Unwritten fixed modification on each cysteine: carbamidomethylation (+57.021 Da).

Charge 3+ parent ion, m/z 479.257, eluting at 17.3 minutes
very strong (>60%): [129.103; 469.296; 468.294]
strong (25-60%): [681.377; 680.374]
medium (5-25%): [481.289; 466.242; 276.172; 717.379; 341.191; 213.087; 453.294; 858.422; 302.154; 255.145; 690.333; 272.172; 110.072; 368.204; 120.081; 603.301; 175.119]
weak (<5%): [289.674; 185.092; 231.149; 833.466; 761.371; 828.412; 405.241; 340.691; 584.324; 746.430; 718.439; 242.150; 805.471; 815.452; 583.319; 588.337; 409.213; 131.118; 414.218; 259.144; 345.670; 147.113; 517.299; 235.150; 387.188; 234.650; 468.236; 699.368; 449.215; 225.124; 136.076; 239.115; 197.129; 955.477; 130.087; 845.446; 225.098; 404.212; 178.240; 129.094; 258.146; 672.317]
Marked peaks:
y1 +R	175.119
y4 +GSF	466.242
y5 +H	603.301
y5 2+	302.154
y6 +S	690.333
y6 2+	345.670
y7 +A	761.371
y8 +P	858.422
y9 +P	955.477
b3 +RPN	368.204
b4 +L	481.289
b5 2+ +P	289.674
b7 +PA	746.430
b8 +S	833.466
y4-NH3	449.215
y6-H2O	672.317
b8-H2O	815.452
a4	453.294
a7	718.439
a8	805.471
imm H	110.072
imm F	120.081
Peptide call: RPNLPPASHGSFR (99%)
Mods: none
Theoretical neutral mass: 1434.7480 Da
Matched intensity: 20%
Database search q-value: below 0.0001
Precursor neutral mass: 1434.749 Da
Order not fixed by the main ion series: R1-N3, G10-F12

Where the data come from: The sample comes from Moorella thermoacetica ATCC 39073. Sample conditions: strain: ATCC 39073. Proteins were cut into peptides with trypsin. Measured on Orbitrap Fusion Lumos (HCD).